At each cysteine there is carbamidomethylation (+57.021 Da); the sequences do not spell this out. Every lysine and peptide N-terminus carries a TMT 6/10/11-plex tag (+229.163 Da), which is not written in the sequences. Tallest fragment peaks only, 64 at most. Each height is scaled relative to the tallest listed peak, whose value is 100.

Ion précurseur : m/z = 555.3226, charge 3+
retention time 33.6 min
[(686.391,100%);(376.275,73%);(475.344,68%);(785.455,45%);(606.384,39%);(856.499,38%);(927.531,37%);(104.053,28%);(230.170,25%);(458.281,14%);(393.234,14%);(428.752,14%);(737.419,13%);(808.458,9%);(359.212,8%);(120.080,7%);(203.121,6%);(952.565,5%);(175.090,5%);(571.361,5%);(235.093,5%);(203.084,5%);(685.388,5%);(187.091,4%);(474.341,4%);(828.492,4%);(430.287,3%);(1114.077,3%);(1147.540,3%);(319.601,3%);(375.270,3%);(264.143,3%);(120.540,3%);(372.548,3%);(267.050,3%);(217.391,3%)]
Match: EVLDVAAMMVK
Confidence in the match: 0.99
Elemental formula: C68[13C]8H132N14[15N]2O20S2
Calculated mass: 1662.9454 Da
Precursor mass error: +0.3 ppm
Share of listed intensity explained: 85%
Backbone bonds with an ion: 10 of 10
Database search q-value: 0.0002
Source protein: Methionine aminopeptidase 1 (METAP1, Q5ZIM5)
Residues: 148-158
Species: Gallus gallus
Stretches of unproven order: none
Matched peaks: y(1) (376.275), y(2) (475.344), y(3) (606.384), y(4) (737.419), y(5) (808.458), b(1) (359.212), b(2) (458.281), b(3) (571.361), b(4) (686.391), b(5) (785.455), b(6) (856.499), b(7) (927.531), a(2) (430.287), internal AM-CO (175.090), internal AM (203.084), immonium M (104.053), tag ion (230.170)

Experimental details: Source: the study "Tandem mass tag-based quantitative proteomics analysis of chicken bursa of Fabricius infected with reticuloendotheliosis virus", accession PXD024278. The sample under study is from Gallus gallus. The sample was digested using trypsin. Instrument: Q Exactive Plus; fragmentation: HCD.